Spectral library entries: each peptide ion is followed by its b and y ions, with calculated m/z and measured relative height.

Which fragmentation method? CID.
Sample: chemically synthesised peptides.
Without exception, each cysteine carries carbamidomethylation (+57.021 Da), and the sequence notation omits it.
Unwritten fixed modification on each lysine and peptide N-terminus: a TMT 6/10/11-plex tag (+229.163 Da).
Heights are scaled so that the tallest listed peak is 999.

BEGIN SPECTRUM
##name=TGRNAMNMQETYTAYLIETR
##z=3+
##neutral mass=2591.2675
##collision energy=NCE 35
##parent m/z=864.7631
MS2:
259.650 / 36 = y4 2+; 272.674 / 36 = b3 2+; 276.167 / 285 = y2; 329.695 / 36 = b4 2+; 331.218 / 36 = b1; 365.214 / 36 = b5 2+;
388.239 / 36 = b2; 405.209 / 71 = y3; 430.734 / 36 = b6 2+; 433.243 / 71 = y7 2+; 483.766 / 36 = y8 2+; 487.756 / 250 = b7 2+;
518.293 / 178 = y4; 544.340 / 143 = b3; 553.276 / 107 = b8 2+; 565.298 / 107 = y9 2+; 615.822 / 71 = y10 2+; 617.305 / 678 = b9 2+;
631.377 / 357 = y5; 658.383 / 178 = b4; 680.343 / 71 = y11 2+; 681.826 / 678 = b10 2+; 729.421 / 143 = b5; 732.350 / 999 = b11 2+;
744.372 / 143 = y12 2+; 794.441 / 678 = y6; 809.893 / 250 = y13 2+; 813.882 / 642 = b12 2+; 899.924 / 785 = b14 2+; 932.434 / 143 = y15 2+;
966.525 / 856 = y8; 967.953 / 606 = y16 2+; 974.504 / 178 = b7; 981.456 / 856 = b15 2+; 1024.974 / 71 = y17 2+; 1037.998 / 678 = b16 2+;
1094.540 / 321 = b17 2+; 1103.025 / 71 = y18 2+; 1105.544 / 143 = b8; 1129.589 / 464 = y9; 1131.536 / 285 = y19 2+; 1159.061 / 285 = b18 2+;
1209.585 / 357 = b19 2+; 1230.636 / 500 = y10; 1233.603 / 178 = b9; 1359.679 / 250 = y11; 1362.646 / 71 = b10; 1463.693 / 36 = b11;
1487.738 / 71 = y12
END SPECTRUM

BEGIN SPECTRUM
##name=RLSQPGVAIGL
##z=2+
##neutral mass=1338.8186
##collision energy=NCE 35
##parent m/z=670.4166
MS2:
302.207 / 10 = y3; 386.271 / 20 = b1; 406.253 / 10 = b5 2+; 434.764 / 100 = b6 2+; 472.313 / 10 = y5; 484.298 / 320 = b7 2+;
499.355 / 10 = b2; 519.817 / 999 = b8 2+; 576.359 / 629 = b9 2+; 586.387 / 20 = b3; 604.869 / 420 = b10 2+; 626.387 / 140 = y7;
714.446 / 170 = b4; 868.520 / 30 = b6; 967.589 / 100 = b7; 1038.626 / 170 = b8; 1151.710 / 20 = b9
END SPECTRUM

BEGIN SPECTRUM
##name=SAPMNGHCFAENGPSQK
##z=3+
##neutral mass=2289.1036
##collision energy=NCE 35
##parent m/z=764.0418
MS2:
317.202 / 40 = b1; 344.713 / 30 = y4 2+; 373.224 / 10 = y5 2+; 376.276 / 250 = y1; 388.239 / 140 = b2; 462.732 / 340 = b7 2+;
504.334 / 100 = y2; 530.285 / 40 = y8 2+; 542.747 / 669 = b8 2+; 591.366 / 60 = y3; 603.819 / 20 = y9 2+; 616.333 / 829 = b4;
651.800 / 999 = b10 2+; 683.835 / 90 = y10 2+; 688.419 / 789 = y4; 716.321 / 799 = b11 2+; 730.376 / 210 = b5; 745.441 / 899 = y5;
752.364 / 899 = y11 2+; 773.342 / 320 = b12 2+; 780.875 / 30 = y12 2+; 787.397 / 380 = b6; 801.853 / 959 = b13 2+; 837.896 / 30 = y13 2+;
850.380 / 30 = b14 2+; 859.484 / 629 = y6; 893.896 / 70 = b15 2+; 924.456 / 350 = b7; 951.943 / 150 = y15 2+; 957.925 / 190 = b16 2+;
987.462 / 40 = y16 2+; 988.526 / 380 = y7; 1059.563 / 370 = y8; 1084.487 / 40 = b8; 1206.632 / 190 = y9; 1231.555 / 20 = b9;
1302.592 / 20 = b10; 1366.662 / 70 = y10; 1431.635 / 10 = b11
END SPECTRUM

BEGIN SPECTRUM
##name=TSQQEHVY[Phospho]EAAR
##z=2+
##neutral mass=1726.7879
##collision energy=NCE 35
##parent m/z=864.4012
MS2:
317.193 / 130 = y3; 331.218 / 130 = b1; 418.250 / 80 = b2; 470.738 / 50 = b6 2+; 520.272 / 50 = b7 2+; 527.721 / 30 = y8 2+;
546.308 / 200 = b3; 591.751 / 50 = y9 2+; 641.787 / 100 = b8 2+; 655.780 / 80 = y10 2+; 674.367 / 260 = b4; 689.265 / 370 = y5;
699.296 / 210 = y11 2+; 706.308 / 220 = b9 2+; 741.827 / 200 = b10 2+; 788.334 / 490 = y6; 803.410 / 999 = b5; 925.393 / 589 = y7;
940.469 / 320 = b6; 1039.537 / 310 = b7; 1054.435 / 80 = y8; 1182.494 / 20 = y9; 1282.567 / 120 = b8; 1310.552 / 20 = y10;
1397.585 / 150 = y11; 1411.609 / 80 = b9; 1553.683 / 120 = b11
END SPECTRUM

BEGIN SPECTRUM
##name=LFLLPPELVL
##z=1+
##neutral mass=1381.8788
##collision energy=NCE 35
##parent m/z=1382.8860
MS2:
490.323 / 160 = b2; 603.407 / 380 = b3; 667.403 / 470 = y6; 716.491 / 999 = b4; 780.487 / 40 = y7; 813.544 / 40 = b5;
1039.639 / 90 = b7; 1040.639 / 30 = y9; 1152.723 / 190 = b8; 1251.791 / 360 = b9
END SPECTRUM

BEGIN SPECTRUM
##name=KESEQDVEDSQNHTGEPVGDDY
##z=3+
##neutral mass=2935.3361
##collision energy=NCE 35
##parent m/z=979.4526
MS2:
358.739 / 20 = b2 2+; 402.255 / 10 = b3 2+; 466.776 / 40 = b4 2+; 469.157 / 20 = y4; 530.806 / 40 = b5 2+; 568.225 / 20 = y5;
587.428 / 50 = b1; 588.319 / 480 = b6 2+; 637.853 / 120 = b7 2+; 665.278 / 360 = y6; 666.279 / 120 = y12 2+; 702.375 / 170 = b8 2+;
709.795 / 40 = y13 2+; 716.471 / 20 = b2; 759.888 / 400 = b9 2+; 794.320 / 40 = y7; 803.503 / 80 = b3; 851.342 / 30 = y8;
867.433 / 70 = b11 2+; 881.364 / 430 = y16 2+; 924.455 / 220 = b12 2+; 932.545 / 40 = b4; 938.877 / 20 = y17 2+; 952.389 / 60 = y9;
992.984 / 120 = b13 2+; 1043.508 / 100 = b14 2+; 1060.604 / 20 = b5; 1072.019 / 60 = b15 2+; 1089.448 / 40 = y10; 1136.540 / 999 = b16 2+;
1175.631 / 70 = b6; 1185.067 / 30 = b17 2+; 1203.491 / 30 = y11; 1234.601 / 80 = b18 2+; 1263.111 / 20 = b19 2+; 1274.699 / 20 = b7;
1320.625 / 20 = b20 2+; 1378.138 / 10 = b21 2+; 1403.742 / 30 = b8; 1418.582 / 100 = y13; 1518.769 / 70 = b9; 1533.609 / 20 = y14;
1662.651 / 10 = y15; 1761.720 / 30 = y16; 1847.902 / 10 = b12
END SPECTRUM

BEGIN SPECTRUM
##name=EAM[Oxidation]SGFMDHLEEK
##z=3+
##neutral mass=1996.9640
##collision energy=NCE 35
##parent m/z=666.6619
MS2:
376.276 / 158 = y1; 442.756 / 315 = y5 2+; 500.269 / 53 = y6 2+; 505.318 / 368 = y2; 626.270 / 579 = b9 2+; 634.361 / 999 = y3;
639.323 / 263 = y8 2+; 682.812 / 210 = b10 2+; 721.339 / 53 = b5; 747.445 / 736 = y4; 811.855 / 158 = b12 2+; 868.407 / 105 = b6;
884.504 / 53 = y5; 999.448 / 105 = b7; 1114.475 / 263 = b8
END SPECTRUM

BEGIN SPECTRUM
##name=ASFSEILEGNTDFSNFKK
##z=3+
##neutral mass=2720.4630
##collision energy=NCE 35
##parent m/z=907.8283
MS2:
301.207 / 92 = b1; 367.270 / 39 = y2 2+; 376.276 / 250 = y1; 388.239 / 105 = b2; 440.805 / 92 = y3 2+; 497.826 / 105 = y4 2+;
535.308 / 118 = b3; 541.342 / 171 = y5 2+; 614.876 / 999 = y6 2+; 622.340 / 131 = b4; 672.390 / 184 = y7 2+; 722.914 / 289 = y8 2+;
733.534 / 263 = y2; 751.382 / 683 = b5; 779.935 / 79 = y9 2+; 808.446 / 460 = y10 2+; 864.466 / 802 = b6; 872.967 / 408 = y11 2+;
880.602 / 276 = y3; 929.509 / 315 = y12 2+; 977.551 / 513 = b7; 986.051 / 289 = y13 2+; 994.645 / 171 = y4; 1050.573 / 131 = y14 2+;
1081.677 / 302 = y5; 1094.089 / 250 = y15 2+; 1106.593 / 552 = b8; 1163.615 / 105 = b9; 1167.623 / 145 = y16 2+; 1173.604 / 276 = b17 2+;
1211.139 / 145 = y17 2+; 1228.745 / 184 = y6; 1277.657 / 105 = b10; 1343.772 / 145 = y7; 1378.705 / 39 = b11; 1444.820 / 66 = y8;
1493.732 / 329 = b12; 1558.863 / 26 = y9; 1615.884 / 79 = y10; 1640.801 / 26 = b13; 1727.833 / 26 = b14; 1744.927 / 39 = y11;
1841.875 / 13 = b15; 1858.011 / 26 = y12
END SPECTRUM